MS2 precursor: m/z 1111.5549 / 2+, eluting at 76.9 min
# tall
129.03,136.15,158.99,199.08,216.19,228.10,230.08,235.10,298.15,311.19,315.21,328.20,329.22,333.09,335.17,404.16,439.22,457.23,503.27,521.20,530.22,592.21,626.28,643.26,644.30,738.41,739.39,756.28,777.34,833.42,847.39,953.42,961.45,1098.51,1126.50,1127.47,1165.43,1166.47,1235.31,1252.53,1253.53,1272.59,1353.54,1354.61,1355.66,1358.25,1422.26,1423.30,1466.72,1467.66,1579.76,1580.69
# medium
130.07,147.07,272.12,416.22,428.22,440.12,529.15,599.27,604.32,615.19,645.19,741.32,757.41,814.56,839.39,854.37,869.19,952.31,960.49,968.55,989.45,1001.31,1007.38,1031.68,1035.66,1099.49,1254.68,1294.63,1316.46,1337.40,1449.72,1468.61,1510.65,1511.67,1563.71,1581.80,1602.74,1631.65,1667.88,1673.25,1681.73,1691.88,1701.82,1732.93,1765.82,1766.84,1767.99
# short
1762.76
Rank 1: INTQWLLTSGTTEANAWKST (almost certain, 99%)
Mods: none | Theoretical neutral mass: 2221.1015 Da | Bonds covered: 13 of 19 | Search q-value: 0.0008 | Protein's organism: Streptomyces avidinii | Specificity: one end was not made by the enzyme | Order not shown by the fragments: I1-N2, G10-T11, T12-E13, A14-N15, K18-T20
Peak identities: imm(W) (158.99); b2 (228.10); b3-H2O (311.19); b3 (329.22); y3 (335.17); b4-H2O (439.22); b4 (457.23); y4-H2O (503.27); y4 (521.20); y5 (592.21); a5 (615.19); b5-NH3 (626.28); b5 (643.26); b5 M+1 (644.30); b6-H2O (738.41); b6-NH3 (739.39); b6 (756.28); b6 M+1 (757.41); y7 (777.34); b8-NH3 (953.42); y9-H2O (989.45); y9 (1007.38); y11 (1165.43); y11 M+1 (1166.47); y12 (1252.53); y12 M+1 (1253.53); y13 (1353.54); y13 M+1 (1354.61); y14-NH3 (1449.72); y14 (1466.72); y14 M+1 (1467.66); y15 (1579.76); y15 M+1 (1580.69); a15 (1602.74); b16 (1701.82); y16 (1765.82)

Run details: For digestion, trypsin was used. MS2 spectra: HCD, acquired on Orbitrap Fusion. Fragments were measured at unit resolution, so match them within 0.5 m/z.